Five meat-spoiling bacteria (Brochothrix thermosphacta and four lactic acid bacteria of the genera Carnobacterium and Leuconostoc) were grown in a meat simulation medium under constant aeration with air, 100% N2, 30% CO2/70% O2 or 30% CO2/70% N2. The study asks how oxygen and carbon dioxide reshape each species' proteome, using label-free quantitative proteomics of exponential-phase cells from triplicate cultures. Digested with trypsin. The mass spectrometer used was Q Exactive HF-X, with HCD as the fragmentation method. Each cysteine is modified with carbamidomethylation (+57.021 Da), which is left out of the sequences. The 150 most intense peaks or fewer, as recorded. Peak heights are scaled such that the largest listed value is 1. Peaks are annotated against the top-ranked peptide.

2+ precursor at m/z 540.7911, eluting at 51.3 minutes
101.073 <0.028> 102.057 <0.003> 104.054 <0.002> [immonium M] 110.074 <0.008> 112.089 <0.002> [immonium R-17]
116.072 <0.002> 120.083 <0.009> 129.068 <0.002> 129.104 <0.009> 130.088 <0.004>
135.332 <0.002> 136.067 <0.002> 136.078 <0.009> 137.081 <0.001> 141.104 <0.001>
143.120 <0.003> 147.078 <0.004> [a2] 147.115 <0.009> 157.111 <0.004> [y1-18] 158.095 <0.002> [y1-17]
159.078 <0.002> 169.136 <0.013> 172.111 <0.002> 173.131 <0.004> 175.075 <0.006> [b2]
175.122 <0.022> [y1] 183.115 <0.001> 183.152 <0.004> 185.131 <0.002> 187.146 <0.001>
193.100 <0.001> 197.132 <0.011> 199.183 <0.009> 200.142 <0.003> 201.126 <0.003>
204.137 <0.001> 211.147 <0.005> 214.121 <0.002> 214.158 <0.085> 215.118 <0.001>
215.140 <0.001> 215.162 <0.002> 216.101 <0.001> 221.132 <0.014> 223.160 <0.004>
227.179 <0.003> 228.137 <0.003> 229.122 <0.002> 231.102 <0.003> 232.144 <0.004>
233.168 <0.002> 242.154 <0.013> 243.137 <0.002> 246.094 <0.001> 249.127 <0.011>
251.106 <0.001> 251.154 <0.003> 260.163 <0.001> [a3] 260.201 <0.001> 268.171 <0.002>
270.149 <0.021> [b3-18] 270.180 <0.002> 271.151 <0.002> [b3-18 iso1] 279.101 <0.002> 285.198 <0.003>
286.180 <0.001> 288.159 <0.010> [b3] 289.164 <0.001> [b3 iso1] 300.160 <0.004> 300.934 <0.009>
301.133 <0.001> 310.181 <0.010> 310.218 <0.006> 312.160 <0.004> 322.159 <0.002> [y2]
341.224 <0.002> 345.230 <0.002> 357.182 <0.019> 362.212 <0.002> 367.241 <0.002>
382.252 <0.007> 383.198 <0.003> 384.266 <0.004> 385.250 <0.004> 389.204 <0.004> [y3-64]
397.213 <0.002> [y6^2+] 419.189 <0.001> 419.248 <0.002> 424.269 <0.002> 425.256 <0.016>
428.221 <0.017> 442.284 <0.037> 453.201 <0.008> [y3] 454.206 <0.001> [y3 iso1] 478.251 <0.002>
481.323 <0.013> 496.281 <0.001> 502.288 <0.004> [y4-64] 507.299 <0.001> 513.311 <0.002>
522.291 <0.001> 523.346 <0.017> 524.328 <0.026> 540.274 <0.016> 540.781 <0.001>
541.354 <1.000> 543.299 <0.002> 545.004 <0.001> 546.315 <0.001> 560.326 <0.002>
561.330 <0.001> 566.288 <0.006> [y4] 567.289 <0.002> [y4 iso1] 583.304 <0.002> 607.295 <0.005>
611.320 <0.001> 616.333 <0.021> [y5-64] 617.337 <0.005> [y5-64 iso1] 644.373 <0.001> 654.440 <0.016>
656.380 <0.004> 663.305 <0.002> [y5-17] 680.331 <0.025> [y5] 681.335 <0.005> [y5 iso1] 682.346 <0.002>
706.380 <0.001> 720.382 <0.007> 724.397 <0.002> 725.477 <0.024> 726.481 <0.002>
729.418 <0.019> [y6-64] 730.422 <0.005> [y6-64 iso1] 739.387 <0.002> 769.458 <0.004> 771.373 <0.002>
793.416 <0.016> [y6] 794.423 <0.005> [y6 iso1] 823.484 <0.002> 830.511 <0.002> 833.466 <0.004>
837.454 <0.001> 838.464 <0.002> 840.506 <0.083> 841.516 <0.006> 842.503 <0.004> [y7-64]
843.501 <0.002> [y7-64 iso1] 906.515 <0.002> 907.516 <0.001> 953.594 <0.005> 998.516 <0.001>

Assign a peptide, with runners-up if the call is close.
SSIINLMM(+15.99)R (probable, 90%) / SSIINLM(+15.99)MR (unlikely, 5%)
Same sequence; the site is what is uncertain.

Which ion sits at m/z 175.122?
It is y1 at m/z 175.122: the last residue (R), charge 1+.